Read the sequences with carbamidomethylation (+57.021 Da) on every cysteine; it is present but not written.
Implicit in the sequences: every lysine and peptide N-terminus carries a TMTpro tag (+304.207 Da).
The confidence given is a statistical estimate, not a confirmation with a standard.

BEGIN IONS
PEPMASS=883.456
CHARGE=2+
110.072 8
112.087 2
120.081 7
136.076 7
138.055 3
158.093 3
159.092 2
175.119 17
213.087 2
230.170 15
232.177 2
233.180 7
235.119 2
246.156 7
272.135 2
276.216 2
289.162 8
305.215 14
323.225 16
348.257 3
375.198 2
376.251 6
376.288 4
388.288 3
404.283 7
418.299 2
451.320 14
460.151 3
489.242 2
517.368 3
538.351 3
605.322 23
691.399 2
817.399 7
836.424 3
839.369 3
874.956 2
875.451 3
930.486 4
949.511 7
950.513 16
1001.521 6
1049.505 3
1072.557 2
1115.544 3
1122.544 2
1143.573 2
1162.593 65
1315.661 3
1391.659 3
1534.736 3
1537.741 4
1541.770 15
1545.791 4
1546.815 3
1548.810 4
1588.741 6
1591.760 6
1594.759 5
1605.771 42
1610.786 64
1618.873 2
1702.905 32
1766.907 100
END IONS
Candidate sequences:
#1 ANDPDLAAYLENR (99%)
Modifications: only the fixed ones; Molecular formula: C70[13C]7H121N19[15N]2O26; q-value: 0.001; Taxon: Python bivittatus; Precursor neutral mass: 1764.897 Da
What each peak is: 175.119 -> y1+, 289.162 -> y2+, 836.424 -> y7+, 949.511 -> y8+, 376.251 -> b1+, 605.322 -> b3+, 817.399 -> b5+, 930.486 -> b6+, 1001.521 -> b7+, 1072.557 -> b8+, 158.093 -> y1-NH3+, 272.135 -> y2-NH3+, 1143.573 -> y10-H2O+, 348.257 -> a1+, 112.087 -> immonium R-NH3, 136.076 -> immonium Y, 305.215 -> whole tag

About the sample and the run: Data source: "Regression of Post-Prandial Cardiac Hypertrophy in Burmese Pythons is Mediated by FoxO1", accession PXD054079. Taxon: Python bivittatus. Recorded for this sample: material: heart ventricle tissue; mixed: pooled feeding timepoints (TMT multiplex). Enzyme used for proteolysis: trypsin. MS used: Q Exactive HF-X. The software merged each recognised isotope cluster into one peak at charge 1.